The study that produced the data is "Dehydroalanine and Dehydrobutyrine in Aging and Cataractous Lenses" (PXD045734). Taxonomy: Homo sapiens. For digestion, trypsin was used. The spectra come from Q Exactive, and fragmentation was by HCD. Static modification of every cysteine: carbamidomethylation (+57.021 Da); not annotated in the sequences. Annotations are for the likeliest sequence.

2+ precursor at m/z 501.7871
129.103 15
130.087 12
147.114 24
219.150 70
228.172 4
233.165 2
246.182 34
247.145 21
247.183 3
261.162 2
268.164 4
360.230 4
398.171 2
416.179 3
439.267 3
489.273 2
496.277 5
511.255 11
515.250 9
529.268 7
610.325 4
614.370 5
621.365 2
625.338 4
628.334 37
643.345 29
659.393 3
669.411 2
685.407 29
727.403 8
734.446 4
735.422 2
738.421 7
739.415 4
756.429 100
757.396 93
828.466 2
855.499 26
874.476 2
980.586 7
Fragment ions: 129.103 y1-H2O+; 130.087 y1-NH3+; 147.114 y1+; 219.150 a2+; 228.172 y2-H2O+; 233.165 int. IF-CO; 246.182 y2+; 247.145 b2+; 261.162 int. IF; 360.230 b3+; 398.171 int. FLD(+21.98); 496.277 y4+; 511.255 int. IFLD(+21.98); 625.338 y5-H2O+; 643.345 y5+; 738.421 y6-H2O+; 756.429 y6+; 757.396 b6+; 855.499 y7+
Putative peptide: FVIFLDVK plus a sodium ion in place of a proton (+21.982 Da), site not determined
How sure: 0.90
Precursor neutral mass: 1001.560 Da